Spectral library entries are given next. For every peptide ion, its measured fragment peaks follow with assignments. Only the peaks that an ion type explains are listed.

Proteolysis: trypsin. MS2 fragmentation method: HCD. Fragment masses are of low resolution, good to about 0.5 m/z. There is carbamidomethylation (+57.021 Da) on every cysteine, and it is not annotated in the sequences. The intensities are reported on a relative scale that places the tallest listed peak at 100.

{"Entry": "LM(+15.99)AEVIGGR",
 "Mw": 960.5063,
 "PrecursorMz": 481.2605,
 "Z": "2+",
 "mz": [175.21,261.18,289.23,402.28,472.38,501.47,630.51,701.54,848.48],
 "int": [20,26,14,12,19,21,23,100,22],
 "ion": ["y_1","b_2","y_3","y_4","prec-H2O(2+)","y_5","y_6","y_7","y_8"]}
Confidence: 0.99

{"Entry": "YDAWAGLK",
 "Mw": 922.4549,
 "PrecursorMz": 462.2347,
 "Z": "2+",
 "mz": [129.15,147.15,159.08,242.21,251.20,279.19,317.30,388.31,574.42,645.54,760.45],
 "int": [42,41,42,14,57,48,30,67,36,100,84],
 "ion": ["y_1-H2O","y_1","immonium W","y_2-H2O","a_2","b_2","y_3","y_4","y_5","y_6","y_7"]}
Confidence: 0.99